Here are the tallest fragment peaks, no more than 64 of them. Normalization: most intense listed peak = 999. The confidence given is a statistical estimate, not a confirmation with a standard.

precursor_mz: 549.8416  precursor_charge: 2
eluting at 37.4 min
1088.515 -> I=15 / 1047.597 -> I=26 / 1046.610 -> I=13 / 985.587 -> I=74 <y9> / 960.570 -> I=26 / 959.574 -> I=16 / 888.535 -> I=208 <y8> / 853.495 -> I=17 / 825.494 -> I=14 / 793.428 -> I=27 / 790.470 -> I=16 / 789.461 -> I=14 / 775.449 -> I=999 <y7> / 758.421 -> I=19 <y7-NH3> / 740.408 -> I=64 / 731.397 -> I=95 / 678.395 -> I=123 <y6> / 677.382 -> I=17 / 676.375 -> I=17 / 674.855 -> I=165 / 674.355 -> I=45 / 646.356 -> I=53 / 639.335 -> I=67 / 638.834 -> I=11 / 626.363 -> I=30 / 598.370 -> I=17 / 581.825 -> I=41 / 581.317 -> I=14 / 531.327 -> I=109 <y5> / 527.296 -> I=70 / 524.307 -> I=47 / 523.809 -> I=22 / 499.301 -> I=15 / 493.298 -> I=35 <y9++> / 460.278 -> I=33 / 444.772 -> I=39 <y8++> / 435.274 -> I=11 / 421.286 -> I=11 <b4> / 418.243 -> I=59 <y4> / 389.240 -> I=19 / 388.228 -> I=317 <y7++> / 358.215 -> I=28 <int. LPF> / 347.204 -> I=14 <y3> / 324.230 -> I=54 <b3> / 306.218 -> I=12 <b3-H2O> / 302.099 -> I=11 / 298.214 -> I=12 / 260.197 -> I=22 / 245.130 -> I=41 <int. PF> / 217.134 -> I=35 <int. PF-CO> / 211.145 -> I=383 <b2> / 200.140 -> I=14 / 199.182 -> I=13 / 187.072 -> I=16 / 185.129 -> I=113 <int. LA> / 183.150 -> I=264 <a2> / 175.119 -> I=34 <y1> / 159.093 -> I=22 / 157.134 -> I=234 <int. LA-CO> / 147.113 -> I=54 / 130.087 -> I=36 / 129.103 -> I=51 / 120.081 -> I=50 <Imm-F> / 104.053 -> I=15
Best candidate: LPLPFLATAR
Confidence: 99%
Calculated mass: 1097.6597 Da | Precursor mass error: +8.1 ppm | Explained intensity: 71% | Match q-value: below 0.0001 | Precursor neutral mass: 1097.669 Da

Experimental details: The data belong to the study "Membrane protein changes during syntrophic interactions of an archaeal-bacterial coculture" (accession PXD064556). Species listed for the study: Nitratidesulfovibrio vulgaris str. Hildenborough and Methanococcus maripaludis S2. Sample details: material: whole cells; medium: CCMA medium, anaerobic, 37 °C; time: stationary phase. The protease used was trypsin. Fragmentation: HCD; instrument: Orbitrap Exploris 480.